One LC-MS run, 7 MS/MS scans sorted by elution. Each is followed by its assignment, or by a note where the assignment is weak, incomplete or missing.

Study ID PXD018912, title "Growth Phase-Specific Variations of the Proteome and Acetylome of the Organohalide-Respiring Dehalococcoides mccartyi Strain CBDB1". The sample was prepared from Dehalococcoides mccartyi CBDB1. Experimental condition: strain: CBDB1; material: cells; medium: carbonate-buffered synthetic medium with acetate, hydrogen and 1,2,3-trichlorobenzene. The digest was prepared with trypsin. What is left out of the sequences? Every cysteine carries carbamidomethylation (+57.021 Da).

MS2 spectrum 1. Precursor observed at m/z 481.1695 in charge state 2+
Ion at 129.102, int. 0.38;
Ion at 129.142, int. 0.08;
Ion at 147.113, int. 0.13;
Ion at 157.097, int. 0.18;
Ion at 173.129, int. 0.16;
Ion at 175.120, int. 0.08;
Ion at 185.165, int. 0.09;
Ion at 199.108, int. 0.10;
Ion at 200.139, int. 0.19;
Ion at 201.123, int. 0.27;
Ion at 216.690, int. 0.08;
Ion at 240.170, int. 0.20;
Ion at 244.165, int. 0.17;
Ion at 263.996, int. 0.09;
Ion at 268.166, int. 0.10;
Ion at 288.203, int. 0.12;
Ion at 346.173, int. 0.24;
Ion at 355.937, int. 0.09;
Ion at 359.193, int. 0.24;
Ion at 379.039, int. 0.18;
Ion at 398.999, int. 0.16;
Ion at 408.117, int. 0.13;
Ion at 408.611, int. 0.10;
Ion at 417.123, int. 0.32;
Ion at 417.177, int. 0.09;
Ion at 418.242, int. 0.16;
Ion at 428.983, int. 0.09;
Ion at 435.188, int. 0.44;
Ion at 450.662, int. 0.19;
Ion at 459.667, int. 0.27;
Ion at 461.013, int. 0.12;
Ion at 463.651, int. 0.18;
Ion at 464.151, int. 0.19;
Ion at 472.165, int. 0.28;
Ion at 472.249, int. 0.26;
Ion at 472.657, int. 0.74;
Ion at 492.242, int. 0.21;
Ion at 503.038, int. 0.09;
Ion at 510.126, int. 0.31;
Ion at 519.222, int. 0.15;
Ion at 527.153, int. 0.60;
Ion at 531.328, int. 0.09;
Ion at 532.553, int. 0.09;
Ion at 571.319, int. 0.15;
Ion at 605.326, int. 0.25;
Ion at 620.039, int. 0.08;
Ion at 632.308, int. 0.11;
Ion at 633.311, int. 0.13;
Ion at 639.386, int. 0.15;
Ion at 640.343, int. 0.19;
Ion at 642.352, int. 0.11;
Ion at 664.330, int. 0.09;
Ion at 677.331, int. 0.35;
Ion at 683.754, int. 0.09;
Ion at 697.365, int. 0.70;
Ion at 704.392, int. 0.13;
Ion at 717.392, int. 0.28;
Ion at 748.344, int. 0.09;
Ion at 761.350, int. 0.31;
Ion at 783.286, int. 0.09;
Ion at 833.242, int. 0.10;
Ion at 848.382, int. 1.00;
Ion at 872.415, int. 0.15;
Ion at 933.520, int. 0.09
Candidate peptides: unassigned

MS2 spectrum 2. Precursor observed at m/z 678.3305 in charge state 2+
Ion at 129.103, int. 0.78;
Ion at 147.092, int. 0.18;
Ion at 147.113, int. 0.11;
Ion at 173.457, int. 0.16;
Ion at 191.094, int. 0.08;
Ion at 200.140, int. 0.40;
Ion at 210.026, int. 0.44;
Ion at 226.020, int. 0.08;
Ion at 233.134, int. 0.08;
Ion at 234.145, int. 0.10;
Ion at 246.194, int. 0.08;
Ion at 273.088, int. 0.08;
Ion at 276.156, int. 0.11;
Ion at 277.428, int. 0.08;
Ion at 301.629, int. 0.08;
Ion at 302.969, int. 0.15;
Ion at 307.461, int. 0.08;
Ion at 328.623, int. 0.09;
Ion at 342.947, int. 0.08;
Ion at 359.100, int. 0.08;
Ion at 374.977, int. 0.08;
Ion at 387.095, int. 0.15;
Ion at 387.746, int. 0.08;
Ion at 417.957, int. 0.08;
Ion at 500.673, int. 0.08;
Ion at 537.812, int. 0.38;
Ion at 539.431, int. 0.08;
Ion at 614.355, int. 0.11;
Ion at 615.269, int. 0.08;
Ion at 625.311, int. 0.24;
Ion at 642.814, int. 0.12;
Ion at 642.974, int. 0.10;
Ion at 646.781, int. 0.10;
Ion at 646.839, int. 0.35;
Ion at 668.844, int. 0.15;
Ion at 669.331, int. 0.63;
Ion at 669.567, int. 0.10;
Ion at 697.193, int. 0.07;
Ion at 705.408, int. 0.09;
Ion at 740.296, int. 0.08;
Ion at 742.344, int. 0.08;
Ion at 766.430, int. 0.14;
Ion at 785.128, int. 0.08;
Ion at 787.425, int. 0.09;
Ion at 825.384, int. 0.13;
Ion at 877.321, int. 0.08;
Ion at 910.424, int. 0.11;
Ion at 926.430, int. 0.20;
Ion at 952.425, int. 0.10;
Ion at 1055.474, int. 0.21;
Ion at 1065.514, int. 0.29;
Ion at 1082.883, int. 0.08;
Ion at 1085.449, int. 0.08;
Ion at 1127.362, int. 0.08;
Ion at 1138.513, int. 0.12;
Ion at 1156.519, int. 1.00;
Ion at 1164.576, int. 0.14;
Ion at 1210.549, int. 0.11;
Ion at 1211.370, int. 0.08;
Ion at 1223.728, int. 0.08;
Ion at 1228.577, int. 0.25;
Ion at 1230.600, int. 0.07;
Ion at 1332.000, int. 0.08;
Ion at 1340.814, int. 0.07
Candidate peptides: {"AKTETECFLEK": 0.98}
Monoisotopic mass: 1354.6439 Da
Explained intensity: 37%
Bond coverage: 7 of 10
Taxon: Dehalococcoides mccartyi
Marked peaks:
y1+	147.113
y2+	276.156
y6+	825.384
y7+	926.430
y8+	1055.474
y9+	1156.519
y10++	642.814
b2+	200.140
y1-H2O+	129.103
y9-H2O+	1138.513
p-H2O++	669.331

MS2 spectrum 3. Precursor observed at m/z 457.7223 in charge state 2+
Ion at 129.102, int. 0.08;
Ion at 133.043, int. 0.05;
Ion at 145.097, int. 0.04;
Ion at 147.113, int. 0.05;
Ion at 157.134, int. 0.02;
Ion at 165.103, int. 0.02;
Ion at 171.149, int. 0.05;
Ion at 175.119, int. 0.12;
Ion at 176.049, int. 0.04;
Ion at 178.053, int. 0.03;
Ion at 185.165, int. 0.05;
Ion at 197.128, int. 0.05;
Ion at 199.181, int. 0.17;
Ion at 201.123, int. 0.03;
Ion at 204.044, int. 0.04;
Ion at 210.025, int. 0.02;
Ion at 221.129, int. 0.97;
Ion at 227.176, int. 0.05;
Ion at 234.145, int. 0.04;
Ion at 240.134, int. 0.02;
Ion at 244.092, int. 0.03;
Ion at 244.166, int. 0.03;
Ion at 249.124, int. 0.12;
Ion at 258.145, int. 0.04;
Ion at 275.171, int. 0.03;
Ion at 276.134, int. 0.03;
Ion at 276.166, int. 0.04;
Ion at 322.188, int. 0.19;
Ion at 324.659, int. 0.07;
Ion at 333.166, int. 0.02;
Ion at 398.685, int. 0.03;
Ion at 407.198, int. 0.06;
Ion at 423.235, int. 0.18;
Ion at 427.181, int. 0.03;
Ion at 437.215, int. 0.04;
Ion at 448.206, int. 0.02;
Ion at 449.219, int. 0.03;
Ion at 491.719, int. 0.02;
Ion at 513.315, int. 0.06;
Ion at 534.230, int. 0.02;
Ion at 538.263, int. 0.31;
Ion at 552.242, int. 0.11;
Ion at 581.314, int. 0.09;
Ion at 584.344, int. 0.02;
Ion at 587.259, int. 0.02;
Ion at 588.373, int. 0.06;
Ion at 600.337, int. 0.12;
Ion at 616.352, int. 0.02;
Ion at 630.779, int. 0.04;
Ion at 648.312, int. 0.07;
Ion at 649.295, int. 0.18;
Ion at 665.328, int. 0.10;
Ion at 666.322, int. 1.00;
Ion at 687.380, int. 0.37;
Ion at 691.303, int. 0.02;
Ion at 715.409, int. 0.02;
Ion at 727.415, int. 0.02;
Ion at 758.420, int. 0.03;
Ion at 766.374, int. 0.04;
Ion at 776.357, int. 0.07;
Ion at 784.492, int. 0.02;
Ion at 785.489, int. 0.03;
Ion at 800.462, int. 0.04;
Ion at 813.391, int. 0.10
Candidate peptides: {"TFQDFTR": 0.95}
Monoisotopic mass: 913.4294 Da
Explained intensity: 56%
Bond coverage: 6 of 6
Taxon: Dehalococcoides mccartyi
Marked peaks:
y1+	175.119
y2+	276.166
y3+	423.235
y4+	538.263
y5+	666.322
y6+	813.391
y6++	407.198
b2+	249.124
y5-H2O+	648.312
y5-NH3+	649.295
y5-H2O++	324.659
y6-NH3++	398.685
a2+	221.129
internal QD	244.092
internal FQ	276.134

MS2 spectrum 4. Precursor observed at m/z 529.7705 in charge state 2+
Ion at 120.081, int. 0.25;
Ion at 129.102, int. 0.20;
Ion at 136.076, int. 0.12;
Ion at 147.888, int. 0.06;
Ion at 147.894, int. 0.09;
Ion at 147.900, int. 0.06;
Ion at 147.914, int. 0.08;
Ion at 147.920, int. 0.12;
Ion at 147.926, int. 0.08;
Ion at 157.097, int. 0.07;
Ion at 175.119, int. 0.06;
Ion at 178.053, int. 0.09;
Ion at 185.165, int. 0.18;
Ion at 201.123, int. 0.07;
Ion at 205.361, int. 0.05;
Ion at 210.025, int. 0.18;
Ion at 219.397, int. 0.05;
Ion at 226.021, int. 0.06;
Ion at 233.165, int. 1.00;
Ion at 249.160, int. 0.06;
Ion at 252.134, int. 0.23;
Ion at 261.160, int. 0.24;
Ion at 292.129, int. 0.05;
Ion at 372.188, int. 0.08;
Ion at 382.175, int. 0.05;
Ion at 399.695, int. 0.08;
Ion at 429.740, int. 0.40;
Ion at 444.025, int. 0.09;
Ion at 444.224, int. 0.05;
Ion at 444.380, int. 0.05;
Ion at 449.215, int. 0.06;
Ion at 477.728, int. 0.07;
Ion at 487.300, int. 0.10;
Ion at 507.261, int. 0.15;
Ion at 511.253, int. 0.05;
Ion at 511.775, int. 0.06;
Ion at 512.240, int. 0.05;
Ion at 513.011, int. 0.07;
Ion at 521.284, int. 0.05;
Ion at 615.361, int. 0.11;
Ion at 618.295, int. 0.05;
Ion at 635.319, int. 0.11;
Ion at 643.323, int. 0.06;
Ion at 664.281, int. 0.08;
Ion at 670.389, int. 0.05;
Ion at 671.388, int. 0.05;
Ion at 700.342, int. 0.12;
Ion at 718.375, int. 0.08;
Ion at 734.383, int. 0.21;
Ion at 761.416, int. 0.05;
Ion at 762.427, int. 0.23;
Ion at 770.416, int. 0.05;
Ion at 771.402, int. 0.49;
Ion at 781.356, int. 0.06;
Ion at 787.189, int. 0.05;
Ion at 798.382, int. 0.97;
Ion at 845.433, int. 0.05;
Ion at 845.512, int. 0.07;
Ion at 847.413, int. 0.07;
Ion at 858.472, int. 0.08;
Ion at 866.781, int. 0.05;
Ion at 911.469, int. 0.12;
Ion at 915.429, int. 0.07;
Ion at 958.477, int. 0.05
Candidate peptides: {"FIYQM[+15.9949]NKV": 0.70, "something else": 0.30}
Marked peaks:
y4+	507.261
y5+	635.319
y6+	798.382
y6++	399.695
y7+	911.469
b2+	261.160
y5-NH3+	618.295
y6-CH4SO+	734.383
y6-NH3+	781.356
a2+	233.165
immonium F	120.081
immonium Y	136.076

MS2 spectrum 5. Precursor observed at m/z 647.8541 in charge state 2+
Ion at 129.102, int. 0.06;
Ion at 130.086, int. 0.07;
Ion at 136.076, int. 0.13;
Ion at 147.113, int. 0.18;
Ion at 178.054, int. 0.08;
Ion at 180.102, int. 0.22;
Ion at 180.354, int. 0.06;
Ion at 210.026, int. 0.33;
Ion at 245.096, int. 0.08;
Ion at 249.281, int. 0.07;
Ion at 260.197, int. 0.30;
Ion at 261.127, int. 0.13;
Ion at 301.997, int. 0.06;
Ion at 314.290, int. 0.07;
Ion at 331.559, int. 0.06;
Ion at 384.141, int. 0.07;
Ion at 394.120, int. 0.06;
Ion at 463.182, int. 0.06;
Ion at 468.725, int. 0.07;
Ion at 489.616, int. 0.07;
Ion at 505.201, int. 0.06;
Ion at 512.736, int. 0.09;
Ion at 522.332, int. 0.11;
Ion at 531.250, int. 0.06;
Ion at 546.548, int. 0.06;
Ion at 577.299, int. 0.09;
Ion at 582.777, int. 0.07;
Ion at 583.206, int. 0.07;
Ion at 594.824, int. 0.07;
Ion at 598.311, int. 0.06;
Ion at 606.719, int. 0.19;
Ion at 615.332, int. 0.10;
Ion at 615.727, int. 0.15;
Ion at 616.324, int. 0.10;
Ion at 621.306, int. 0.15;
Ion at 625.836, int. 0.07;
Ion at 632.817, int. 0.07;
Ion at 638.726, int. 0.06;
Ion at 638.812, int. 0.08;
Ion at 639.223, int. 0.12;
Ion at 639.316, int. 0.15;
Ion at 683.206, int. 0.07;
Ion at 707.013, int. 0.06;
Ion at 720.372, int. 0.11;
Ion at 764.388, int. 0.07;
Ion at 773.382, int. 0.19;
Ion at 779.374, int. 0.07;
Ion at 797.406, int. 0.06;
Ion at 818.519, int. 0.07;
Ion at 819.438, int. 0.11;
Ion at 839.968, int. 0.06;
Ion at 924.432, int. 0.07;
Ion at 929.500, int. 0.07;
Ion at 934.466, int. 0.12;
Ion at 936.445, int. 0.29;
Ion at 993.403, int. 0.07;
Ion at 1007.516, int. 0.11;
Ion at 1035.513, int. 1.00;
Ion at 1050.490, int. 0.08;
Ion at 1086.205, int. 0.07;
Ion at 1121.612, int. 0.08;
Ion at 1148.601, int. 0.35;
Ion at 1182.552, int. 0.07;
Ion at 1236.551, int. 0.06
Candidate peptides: {"TRAESVEYVLK": 0.65, "something else": 0.35}
Marked peaks:
y1+	147.113
y2+	260.197
y4+	522.332
b7+	773.382
b8+	936.445
b8++	468.725
b9+	1035.513
b10+	1148.601
y1-H2O+	129.102
y1-NH3+	130.086
a9+	1007.516
immonium Y	136.076
Further peaks fit a co-eluting peptide: IM[+15.9949]TDVVSNCLK [z=2] - b2+ 261.127, y5+ 621.306, y6+ 720.372, y7+ 819.438, y8+ 934.466, y10+ 1182.552

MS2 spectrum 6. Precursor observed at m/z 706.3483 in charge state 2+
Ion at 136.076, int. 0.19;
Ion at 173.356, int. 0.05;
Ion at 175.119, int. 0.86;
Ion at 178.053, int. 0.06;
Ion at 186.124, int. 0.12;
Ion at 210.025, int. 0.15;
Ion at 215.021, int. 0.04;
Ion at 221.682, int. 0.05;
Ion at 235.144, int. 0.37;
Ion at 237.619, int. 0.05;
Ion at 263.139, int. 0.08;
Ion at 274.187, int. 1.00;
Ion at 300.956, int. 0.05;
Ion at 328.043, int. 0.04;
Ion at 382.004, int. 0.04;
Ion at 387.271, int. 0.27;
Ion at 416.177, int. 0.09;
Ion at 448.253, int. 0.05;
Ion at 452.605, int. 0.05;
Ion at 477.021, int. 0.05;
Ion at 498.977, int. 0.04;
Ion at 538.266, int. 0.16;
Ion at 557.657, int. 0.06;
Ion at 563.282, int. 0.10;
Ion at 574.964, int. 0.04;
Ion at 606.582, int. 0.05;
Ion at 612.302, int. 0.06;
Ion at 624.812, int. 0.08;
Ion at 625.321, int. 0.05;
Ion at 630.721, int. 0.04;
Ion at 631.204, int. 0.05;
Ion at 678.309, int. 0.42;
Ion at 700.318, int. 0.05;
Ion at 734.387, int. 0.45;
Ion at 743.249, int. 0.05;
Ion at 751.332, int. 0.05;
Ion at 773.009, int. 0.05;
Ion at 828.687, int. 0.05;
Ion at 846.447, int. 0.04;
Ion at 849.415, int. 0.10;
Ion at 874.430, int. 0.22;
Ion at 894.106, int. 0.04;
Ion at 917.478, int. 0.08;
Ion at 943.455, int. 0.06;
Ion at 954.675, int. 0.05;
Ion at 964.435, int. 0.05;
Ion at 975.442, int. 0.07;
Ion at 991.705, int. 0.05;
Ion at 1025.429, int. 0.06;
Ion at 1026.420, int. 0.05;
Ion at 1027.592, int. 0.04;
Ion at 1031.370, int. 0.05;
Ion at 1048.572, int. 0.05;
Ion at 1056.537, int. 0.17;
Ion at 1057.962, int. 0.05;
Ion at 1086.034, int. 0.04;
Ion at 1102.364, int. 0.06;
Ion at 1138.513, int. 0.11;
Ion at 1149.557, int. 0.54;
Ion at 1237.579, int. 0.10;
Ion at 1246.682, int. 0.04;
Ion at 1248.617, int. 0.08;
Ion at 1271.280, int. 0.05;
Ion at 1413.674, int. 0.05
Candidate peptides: no reliable match

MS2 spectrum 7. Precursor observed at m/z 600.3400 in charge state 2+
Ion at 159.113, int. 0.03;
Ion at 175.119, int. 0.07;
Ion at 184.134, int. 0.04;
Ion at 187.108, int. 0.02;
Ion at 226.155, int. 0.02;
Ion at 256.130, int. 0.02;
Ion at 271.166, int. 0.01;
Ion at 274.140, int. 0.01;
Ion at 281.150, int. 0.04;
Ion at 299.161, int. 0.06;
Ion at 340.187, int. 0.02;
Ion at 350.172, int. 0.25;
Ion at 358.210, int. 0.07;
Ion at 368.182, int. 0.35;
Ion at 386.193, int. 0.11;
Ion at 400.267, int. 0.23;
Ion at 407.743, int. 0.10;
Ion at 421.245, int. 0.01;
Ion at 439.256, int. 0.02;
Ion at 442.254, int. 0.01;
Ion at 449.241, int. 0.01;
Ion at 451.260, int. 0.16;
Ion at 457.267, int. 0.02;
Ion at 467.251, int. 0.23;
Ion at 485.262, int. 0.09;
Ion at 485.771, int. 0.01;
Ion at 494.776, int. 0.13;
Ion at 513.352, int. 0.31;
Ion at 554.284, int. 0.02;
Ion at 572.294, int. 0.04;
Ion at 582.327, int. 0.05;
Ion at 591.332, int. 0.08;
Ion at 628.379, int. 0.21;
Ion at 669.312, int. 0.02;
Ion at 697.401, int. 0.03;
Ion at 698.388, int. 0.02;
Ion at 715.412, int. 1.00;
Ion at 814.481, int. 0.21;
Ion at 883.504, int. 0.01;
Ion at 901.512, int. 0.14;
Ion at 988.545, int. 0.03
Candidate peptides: unidentified